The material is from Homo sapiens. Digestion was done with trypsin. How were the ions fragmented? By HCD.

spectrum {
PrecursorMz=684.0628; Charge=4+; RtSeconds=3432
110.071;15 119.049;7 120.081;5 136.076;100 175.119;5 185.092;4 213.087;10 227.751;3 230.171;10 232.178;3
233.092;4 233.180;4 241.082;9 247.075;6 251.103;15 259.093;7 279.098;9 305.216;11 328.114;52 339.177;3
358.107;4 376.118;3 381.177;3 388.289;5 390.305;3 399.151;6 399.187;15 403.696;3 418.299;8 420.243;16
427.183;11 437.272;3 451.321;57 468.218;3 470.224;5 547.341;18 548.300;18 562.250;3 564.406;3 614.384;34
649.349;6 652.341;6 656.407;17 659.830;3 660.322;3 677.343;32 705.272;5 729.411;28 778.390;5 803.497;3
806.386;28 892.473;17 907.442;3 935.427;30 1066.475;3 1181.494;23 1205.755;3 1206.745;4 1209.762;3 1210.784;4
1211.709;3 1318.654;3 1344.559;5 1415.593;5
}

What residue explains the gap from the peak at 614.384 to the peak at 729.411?
A difference of 115.027 is observed; it matches aspartate (D), residue mass 115.027.

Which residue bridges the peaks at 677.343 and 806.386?
Measured gap 129.043 versus residue mass 129.043: a match to glutamate (E).

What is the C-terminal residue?
K (lysine).

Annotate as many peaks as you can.
451.32 [y1 +K(tmtpro)], 614.38 [y2 +Y], 729.41 [y3 +D], 892.47 [y4 +Y], 1318.65 [y8], 659.83 [y8++], 420.24 [b1 +(tmtpro)-D], 548.30 [b2 +Q], 677.34 [b3 +E], 806.39 [b4 +E], 935.43 [b5 +E], 1066.48 [b6 +M], 1181.49 [b7 +D], 1344.56 [b8 +Y], 1415.59 [b9 +A], 660.32 [b3-NH3], 649.35 [a3], 778.39 [a4], 185.09 [int. PD-CO], 213.09 [int. PD], 241.08 [int. EE-H2O], 247.08 [int. MD], 251.10 [int. DY-CO], 259.09 [int. EE], 279.10 [int. DY], 328.11 [int. PDD], 358.11 [int. EMD-H2O], 376.12 [int. EMD], 399.15 [int. APDD], 427.18 [int. PDDV], 705.27 [int. PDDVYD], 136.08 [immonium Y], 305.22 [tag ion]

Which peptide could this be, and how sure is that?
- (tmtpro)-DQEEEMDYAPDDVYDYK(tmtpro) (99%)

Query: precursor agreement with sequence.
By calculation the m/z is 684.0647, which means an error of -2.8 ppm.

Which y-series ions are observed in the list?
y1, y2, y3, y4 and y8.